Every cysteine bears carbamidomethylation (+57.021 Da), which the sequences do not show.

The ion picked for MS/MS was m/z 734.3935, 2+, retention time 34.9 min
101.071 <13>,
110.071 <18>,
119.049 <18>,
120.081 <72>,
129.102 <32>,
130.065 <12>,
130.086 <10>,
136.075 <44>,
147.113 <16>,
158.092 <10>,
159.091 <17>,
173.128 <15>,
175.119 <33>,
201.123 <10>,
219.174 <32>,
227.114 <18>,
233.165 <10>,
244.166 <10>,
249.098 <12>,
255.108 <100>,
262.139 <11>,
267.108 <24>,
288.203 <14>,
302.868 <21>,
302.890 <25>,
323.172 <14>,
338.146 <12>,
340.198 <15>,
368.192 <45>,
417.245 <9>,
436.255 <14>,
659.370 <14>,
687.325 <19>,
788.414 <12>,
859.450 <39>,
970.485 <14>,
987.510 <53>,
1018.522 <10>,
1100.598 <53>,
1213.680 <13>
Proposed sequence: (+26)-NNLLQAELEELR
Assignment confidence: very likely
Could also be: none
Mods: an acetaldehyde adduct on the N-terminus; Calculated mass: 1466.7729 Da; Matched intensity: 49%; Bonds covered: 9 of 11; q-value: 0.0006; Observed mass: 1466.772 Da; Order taken from the database: N1-N2, L8-E9
Explained peaks:
101.071 <13> Imm-Q,
110.071 <18> unassigned,
119.049 <18> unassigned,
120.081 <72> unassigned,
129.102 <32> unassigned,
130.065 <12> unassigned,
130.086 <10> unassigned,
136.075 <44> unassigned,
147.113 <16> unassigned,
158.092 <10> y(1)-NH3,
159.091 <17> unassigned,
173.128 <15> unassigned,
175.119 <33> y(1),
201.123 <10> unassigned,
219.174 <32> unassigned,
227.114 <18> a(2),
233.165 <10> unassigned,
244.166 <10> unassigned,
249.098 <12> unassigned,
255.108 <100> b(2),
262.139 <11> unassigned,
267.108 <24> unassigned,
288.203 <14> y(2),
302.868 <21> unassigned,
302.890 <25> unassigned,
323.172 <14> unassigned,
338.146 <12> unassigned,
340.198 <15> a(3),
368.192 <45> b(3),
417.245 <9> y(3),
436.255 <14> unassigned,
659.370 <14> y(5),
687.325 <19> unassigned,
788.414 <12> y(6),
859.450 <39> y(7),
970.485 <14> y(8)-NH3,
987.510 <53> y(8),
1018.522 <10> unassigned,
1100.598 <53> y(9),
1213.680 <13> y(10)

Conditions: The sample originates from Mus musculus. Conditions of this sample: genotype: wild type; treatment: IgG control pull-down. Peptides were produced with trypsin as the protease. Run on Q Exactive, fragmented with HCD.